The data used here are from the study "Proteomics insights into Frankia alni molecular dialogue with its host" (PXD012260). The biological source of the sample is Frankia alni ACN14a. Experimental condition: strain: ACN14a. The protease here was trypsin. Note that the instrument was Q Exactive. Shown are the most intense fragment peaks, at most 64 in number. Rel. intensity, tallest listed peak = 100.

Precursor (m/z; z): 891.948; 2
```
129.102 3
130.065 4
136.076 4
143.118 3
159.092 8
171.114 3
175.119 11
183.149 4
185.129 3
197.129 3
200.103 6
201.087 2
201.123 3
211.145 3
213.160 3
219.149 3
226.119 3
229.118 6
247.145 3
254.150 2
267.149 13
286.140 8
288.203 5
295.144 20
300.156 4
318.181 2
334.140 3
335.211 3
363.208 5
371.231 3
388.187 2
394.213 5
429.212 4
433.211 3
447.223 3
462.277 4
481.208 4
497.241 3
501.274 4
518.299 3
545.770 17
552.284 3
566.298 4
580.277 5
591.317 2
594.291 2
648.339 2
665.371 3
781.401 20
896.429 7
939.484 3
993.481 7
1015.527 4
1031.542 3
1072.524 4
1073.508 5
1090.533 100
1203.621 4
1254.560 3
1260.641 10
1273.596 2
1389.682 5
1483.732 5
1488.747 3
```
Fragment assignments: 175.119: y1 +R, 781.401: y6, 896.429: y7 +D, 993.481: y8 +P, 497.241: y8²⁺, 1090.533: y9 +P, 545.770: y9²⁺, 1203.621: y10 +I, 1260.641: y11 +G, 1389.682: y12 +E, 1488.747: y13 +V, 295.144: b2 +FF, 394.213: b3 +V, 580.277: b5 +EG, 1072.524: y9-H2O, 1073.508: y9-NH3, 267.149: a2, 552.284: a5, 143.118: GI-CO internal, 171.114: GI internal, 183.149: IP-CO internal, 201.123: VE-CO internal, 211.145: IP internal, 219.149: FV-CO internal, 229.118: VE internal, 247.145: FV internal, 286.140: VEG internal, 300.156: EGI internal, 433.211: FVEG internal, 159.092: imm. W
Proposed peptide: FFVEGIPPDWSVSFR
Est. probability: 0.99
Mods: none
Elemental formula: C87H119N19O22
Theoretical neutral mass: 1781.8777 Da
Bonds covered: 9 of 14
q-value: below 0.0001
Protein: SnoaL-like domain-containing protein (FRAAL4373, Q0RHL1)
Residues: 74-88
Species: Frankia alni
Observed mass: 1781.881 Da
Residues the ladder does not order: W10-F14